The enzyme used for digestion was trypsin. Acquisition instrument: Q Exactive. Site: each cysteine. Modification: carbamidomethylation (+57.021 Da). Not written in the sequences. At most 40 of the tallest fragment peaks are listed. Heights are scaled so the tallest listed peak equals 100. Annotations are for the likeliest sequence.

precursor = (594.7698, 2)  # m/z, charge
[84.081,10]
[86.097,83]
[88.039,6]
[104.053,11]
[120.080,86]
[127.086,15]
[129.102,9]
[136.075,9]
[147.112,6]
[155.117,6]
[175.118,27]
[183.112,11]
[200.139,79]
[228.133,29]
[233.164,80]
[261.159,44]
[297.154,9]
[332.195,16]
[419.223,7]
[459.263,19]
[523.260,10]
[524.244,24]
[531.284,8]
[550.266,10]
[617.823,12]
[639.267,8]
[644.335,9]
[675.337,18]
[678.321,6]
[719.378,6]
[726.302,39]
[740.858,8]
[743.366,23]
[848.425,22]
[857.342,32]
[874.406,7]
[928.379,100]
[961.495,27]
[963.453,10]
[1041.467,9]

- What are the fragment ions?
  - y8, 928.379
- imm. F, 120.080
- imm. L/I, 86.097
- a2, 233.164
- b2, 261.159
- y6, 726.302
- y7, 857.342
- y1, 175.118
- y4, 524.244
- b3, 332.195
- imm. M, 104.053
- b5, 550.266
- y9, 1041.467
- imm. Y, 136.075
- y5, 639.267
- imm. D, 88.039

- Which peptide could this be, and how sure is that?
  FLAMSDAYDR
Match probability: 99%
Runners-up: none

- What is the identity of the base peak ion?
  That's y8 at m/z 928.379, in other words the last 8 residues (AMSDAYDR), charge 1+.

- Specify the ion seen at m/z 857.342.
  Ion: y7. m/z: 857.342. Corresponds to the last 7 residues (MSDAYDR), charge 1+.